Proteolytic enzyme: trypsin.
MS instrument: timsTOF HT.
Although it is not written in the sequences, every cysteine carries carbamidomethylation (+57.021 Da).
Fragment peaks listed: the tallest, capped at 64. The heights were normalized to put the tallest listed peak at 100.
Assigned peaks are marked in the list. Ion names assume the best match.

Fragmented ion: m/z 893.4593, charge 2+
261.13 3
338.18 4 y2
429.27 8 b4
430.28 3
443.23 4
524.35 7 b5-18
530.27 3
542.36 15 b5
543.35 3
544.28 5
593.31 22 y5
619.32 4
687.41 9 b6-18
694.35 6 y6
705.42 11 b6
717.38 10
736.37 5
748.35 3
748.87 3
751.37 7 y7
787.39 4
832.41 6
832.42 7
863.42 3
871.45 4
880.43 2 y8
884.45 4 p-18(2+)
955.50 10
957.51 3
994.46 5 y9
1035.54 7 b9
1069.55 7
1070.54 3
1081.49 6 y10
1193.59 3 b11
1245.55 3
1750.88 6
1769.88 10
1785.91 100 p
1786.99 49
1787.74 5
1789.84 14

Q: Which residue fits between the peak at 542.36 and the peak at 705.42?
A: The spacing comes out at 163.06. That corresponds to tyrosine (Y), residue mass 163.06.

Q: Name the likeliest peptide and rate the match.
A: TLTLLYSNEGTPASYR
How sure: near certain, 99%

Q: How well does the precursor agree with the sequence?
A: The deviation from the calculated m/z of 893.4545 is +5.4 ppm.

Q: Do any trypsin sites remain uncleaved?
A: No missed sites.

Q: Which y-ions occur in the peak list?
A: y2, y5, y6, y7, y8, y9 and y10.